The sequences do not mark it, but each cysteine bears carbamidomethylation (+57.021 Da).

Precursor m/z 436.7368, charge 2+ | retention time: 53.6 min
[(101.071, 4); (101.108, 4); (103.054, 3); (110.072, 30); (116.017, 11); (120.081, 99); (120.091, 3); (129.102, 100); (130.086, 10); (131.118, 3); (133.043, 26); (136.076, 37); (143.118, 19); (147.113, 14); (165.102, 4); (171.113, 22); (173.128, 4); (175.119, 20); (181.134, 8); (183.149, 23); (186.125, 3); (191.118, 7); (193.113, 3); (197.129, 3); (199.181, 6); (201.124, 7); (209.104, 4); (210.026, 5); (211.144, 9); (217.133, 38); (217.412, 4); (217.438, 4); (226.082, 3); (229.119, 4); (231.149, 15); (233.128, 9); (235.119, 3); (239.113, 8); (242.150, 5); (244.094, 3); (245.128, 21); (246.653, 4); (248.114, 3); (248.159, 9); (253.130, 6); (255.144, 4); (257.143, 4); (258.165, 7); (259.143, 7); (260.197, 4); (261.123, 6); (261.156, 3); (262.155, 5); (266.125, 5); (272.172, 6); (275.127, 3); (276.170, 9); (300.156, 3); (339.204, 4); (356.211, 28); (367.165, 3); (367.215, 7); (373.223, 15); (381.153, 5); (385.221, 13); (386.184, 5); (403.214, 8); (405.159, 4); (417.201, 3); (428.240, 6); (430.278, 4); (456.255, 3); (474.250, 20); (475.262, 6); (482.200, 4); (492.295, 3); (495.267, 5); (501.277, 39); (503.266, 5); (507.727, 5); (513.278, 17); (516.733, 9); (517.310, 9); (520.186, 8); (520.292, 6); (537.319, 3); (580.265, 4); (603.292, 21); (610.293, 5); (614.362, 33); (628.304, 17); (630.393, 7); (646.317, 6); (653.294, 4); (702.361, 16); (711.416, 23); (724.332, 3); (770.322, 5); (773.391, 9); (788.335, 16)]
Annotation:
* 175.12 = y1+
* 403.21 = y3+
* 474.25 = y4+
* 603.29 = y5+
* 702.36 = y6+
* 773.39 = y7+
* 171.11 = b2+
* 386.18 = y3-NH3+
* 143.12 = a2+
Match: VAVEAPMR [0.90]
Modified residues: none; Calculated monoisotopic mass: 871.4586 Da; Error: +0.5 ppm; Share of listed intensity explained: 13%; Bond coverage: 6 of 7; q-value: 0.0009

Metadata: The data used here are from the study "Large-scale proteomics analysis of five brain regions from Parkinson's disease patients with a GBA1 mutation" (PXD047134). The sample was taken from Homo sapiens. The sample: material: brain tissue; clinical group: idiopathic Parkinson's disease. The proteins had been digested by trypsin. Spectra were acquired by HCD fragmentation; the instrument was Q Exactive HF.